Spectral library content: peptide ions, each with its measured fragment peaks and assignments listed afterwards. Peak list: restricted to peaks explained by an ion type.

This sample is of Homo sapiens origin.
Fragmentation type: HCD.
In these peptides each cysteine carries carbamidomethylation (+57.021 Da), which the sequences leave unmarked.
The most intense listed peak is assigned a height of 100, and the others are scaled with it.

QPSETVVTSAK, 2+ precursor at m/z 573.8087
129.103 14 y1-H2O
130.088 4 y1-NH3
147.114 14 y1
171.078 2 internal TS-H2O
189.088 9 internal TS
199.072 6 internal SE-H2O
208.110 19 b2-H2O
209.094 21 b2-NH3
217.084 22 internal SE
218.152 15 y2
296.126 8 b3-NH3
300.120 10 internal SET-H2O
300.194 2 internal TVV
305.184 16 y3
318.132 4 internal SET
406.232 28 y4
409.225 2 y8-NH3²⁺
452.246 2 y9-H2O²⁺
452.746 3 y9-H2O²⁺ iso1
505.301 39 y5
526.221 8 b5-NH3
564.802 100 parent-H2O²⁺
604.373 18 y6
624.302 4 b6-H2O
705.420 41 y7
723.374 8 b7-H2O
816.456 4 y8-H2O
834.459 3 y8
903.483 8 y9-H2O
911.449 7 b9-H2O
921.495 23 y9
Confidence: confident

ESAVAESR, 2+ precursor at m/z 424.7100
143.118 10 internal AV-CO
171.112 2 internal AV
175.119 3 y1
199.071 13 b2-H2O
217.082 4 b2
245.124 3 y2-NH3
262.151 37 y2
270.108 5 b3-H2O
288.119 4 b3
369.177 5 b4-H2O
391.194 24 y3
462.231 100 y4
561.301 32 y5
632.338 24 y6
719.368 3 y7
Confidence: confident